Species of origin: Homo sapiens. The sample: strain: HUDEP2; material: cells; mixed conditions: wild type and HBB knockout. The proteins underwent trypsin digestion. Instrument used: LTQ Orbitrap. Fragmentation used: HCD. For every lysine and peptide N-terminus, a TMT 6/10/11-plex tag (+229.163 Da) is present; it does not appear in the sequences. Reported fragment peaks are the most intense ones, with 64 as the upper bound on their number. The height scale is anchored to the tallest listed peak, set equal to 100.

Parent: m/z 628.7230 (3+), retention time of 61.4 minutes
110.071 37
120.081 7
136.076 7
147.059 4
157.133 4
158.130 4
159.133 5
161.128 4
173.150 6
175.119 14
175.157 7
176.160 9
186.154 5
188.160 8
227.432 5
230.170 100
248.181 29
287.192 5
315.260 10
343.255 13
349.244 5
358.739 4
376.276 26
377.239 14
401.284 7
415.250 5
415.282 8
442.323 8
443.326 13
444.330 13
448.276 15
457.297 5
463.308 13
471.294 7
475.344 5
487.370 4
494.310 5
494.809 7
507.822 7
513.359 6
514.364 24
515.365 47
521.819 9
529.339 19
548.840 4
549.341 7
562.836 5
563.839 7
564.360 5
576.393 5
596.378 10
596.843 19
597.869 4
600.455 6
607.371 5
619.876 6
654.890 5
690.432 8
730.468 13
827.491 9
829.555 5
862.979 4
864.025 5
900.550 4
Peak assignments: H immonium 110.071, tag ion 230.170, a1 315.260, b1 343.255, y1 376.276, b3^2 415.282, y2 463.308, b5^2 529.339, y3 576.393, b6^2 597.869, b7^2 654.890, y4 690.432, y5 827.491, b3 829.555
Candidates, best first: {"IKELDHNISK": "high"}
Calculated mass: 1883.1449 Da | Intensity explained: 38% | Bonds covered: 7 of 9 | Precursor neutral mass: 1883.147 Da | Order not fixed by the main ion series: K2-E3, L4-D5